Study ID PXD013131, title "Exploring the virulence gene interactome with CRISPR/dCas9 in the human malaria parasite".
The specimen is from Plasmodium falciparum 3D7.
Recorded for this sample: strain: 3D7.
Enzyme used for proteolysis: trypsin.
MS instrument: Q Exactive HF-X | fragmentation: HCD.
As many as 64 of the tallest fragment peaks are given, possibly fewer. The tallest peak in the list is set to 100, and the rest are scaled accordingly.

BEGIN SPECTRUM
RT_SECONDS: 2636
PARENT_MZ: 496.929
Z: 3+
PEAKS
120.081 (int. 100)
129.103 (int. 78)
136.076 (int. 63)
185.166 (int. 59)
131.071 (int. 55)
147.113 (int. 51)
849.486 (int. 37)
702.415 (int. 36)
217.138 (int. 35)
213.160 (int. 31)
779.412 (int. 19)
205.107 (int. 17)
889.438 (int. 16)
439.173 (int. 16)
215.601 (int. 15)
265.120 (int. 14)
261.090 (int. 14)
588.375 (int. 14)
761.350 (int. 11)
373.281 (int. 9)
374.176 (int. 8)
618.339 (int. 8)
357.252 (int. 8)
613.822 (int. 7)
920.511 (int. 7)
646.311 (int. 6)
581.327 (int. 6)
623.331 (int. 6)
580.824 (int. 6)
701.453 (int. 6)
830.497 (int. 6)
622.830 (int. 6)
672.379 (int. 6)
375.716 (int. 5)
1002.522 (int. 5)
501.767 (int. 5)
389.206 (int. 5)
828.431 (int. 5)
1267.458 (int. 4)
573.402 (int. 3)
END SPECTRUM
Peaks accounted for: [(147.113, "y1+ +K"), (646.311, "y6+"), (761.350, "y7+ +D"), (889.438, "y8+ +K"), (1002.522, "y9+ +L"), (501.767, "y9++"), (622.830, "y11++ +EL"), (374.176, "b3+ +IME"), (129.103, "y1-H2O+"), (613.822, "y11-H2O++"), (217.138, "a2+"), (623.331, "y11++ 13C")]
Matches:
1) IMELLKDNDGNVK - 0.99
PTMs: none | Elemental formula: C63H109N17O22S | Calculated mass: 1487.7654 Da | Share of listed intensity explained: 29% | Cleavages seen: 7 of 12 | Species: Plasmodium falciparum | Measured neutral mass: 1487.765 Da | Residues the ladder does not order: I1-M2, N8-V12